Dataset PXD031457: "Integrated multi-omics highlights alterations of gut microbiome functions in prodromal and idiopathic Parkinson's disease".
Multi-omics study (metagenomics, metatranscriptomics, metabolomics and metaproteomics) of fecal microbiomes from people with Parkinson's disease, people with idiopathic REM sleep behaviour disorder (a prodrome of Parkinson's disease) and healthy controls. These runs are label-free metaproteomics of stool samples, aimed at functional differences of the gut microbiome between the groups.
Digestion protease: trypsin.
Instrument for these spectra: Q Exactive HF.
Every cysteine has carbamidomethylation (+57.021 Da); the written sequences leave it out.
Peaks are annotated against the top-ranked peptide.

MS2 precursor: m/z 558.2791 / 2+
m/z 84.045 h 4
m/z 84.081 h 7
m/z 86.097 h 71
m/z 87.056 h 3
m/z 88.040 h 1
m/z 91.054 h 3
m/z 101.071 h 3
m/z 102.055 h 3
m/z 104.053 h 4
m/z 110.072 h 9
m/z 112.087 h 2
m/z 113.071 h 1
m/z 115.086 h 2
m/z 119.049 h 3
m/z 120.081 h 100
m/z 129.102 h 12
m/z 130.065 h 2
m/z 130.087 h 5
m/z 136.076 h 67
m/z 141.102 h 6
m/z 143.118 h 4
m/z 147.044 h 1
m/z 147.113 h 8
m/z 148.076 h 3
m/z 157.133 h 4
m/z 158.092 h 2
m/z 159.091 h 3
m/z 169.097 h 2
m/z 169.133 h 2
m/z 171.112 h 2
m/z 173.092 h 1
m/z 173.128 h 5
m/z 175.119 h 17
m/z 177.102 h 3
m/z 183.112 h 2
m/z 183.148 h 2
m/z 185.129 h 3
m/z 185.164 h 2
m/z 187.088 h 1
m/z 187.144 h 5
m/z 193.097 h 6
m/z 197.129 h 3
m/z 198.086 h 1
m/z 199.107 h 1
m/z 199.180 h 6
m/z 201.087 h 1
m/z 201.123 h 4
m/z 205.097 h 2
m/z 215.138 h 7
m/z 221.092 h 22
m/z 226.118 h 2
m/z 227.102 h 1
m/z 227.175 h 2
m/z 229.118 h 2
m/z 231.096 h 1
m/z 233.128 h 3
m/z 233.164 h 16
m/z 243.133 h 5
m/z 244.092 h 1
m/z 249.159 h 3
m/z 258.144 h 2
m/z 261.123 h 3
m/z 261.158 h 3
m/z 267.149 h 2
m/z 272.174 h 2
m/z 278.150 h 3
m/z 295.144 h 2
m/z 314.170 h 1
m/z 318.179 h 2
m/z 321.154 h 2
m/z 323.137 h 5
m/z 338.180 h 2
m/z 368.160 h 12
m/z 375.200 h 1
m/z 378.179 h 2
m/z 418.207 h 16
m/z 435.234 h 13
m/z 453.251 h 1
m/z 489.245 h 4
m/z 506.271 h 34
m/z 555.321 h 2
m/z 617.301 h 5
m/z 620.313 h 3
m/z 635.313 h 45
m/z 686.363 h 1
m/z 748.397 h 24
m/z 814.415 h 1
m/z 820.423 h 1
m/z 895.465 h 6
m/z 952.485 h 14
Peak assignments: 175.119 -> y1 +R | 338.180 -> y2 +Y | 435.234 -> y3 +P | 506.271 -> y4 +A | 635.313 -> y5 +E | 748.397 -> y6 +I | 895.465 -> y7 +F | 952.485 -> y8 +G | 221.092 -> b2 +YG | 368.160 -> b3 +F | 158.092 -> y1-NH3 | 321.154 -> y2-NH3 | 418.207 -> y3-NH3 | 489.245 -> y4-NH3 | 617.301 -> y5-H2O | 193.097 -> a2 | 141.102 -> internal AP-CO | 169.097 -> internal AP | 173.092 -> internal EA-CO | 177.102 -> internal GF-CO | 201.087 -> internal EA | 205.097 -> internal GF | 215.138 -> internal IE-CO | 233.128 -> internal PY-CO | 233.164 -> internal FI-CO | 243.133 -> internal IE | 261.123 -> internal PY | 261.158 -> internal FI | 314.170 -> internal IEA | 318.179 -> internal GFI | 84.045 -> imm(E-H2O) | 86.097 -> imm(L/I) | 102.055 -> imm(E) | 112.087 -> imm(R-NH3) | 120.081 -> imm(F) | 136.076 -> imm(Y)
Assignment: YGFIEAPYR - very strong
Modifications: none
Mass error: -1.0 ppm
Explained intensity: 77%
Cleavages seen: 8 of 8